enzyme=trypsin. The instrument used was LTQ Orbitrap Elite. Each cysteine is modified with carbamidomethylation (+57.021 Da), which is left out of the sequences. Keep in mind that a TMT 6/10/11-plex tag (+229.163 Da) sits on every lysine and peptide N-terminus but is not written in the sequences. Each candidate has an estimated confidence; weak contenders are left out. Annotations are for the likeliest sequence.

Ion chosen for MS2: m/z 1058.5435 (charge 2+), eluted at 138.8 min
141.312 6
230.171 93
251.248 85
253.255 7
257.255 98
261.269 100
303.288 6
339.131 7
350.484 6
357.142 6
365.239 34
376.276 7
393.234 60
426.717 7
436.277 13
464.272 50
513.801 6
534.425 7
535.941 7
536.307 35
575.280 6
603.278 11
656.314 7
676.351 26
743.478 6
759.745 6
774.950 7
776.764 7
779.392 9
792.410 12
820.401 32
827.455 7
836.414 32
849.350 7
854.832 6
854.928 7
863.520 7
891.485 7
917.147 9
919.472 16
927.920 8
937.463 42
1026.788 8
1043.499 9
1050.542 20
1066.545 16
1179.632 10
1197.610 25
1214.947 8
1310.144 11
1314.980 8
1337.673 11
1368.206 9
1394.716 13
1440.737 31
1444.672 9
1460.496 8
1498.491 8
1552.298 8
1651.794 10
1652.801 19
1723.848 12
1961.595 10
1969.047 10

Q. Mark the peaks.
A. 376.276 = y1 +K, 536.307 = y2 +C, 779.392 = y5 +GAD, 836.414 = y6 +G, 937.463 = y7 +T, 1050.542 = y8 +I, 1197.610 = y9 +F, 1440.737 = y12 +GSV, 1652.801 = y14 +PD, 1723.848 = y15 +A, 393.234 = b1 +Y, 464.272 = b2 +A, 676.351 = b4 +PD, 820.401 = b6 +GS, 919.472 = b7 +V, 1066.545 = b8 +F, 1179.632 = b9 +I, 1394.716 = b12 +TGG, 365.239 = a1, 436.277 = a2, 792.410 = a6, 357.142 = int. PDGS, 603.278 = int. PDGSVF, 230.171 = cleaved tag

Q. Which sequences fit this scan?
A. YAPDGSVFITGGADCK (confidence 0.99)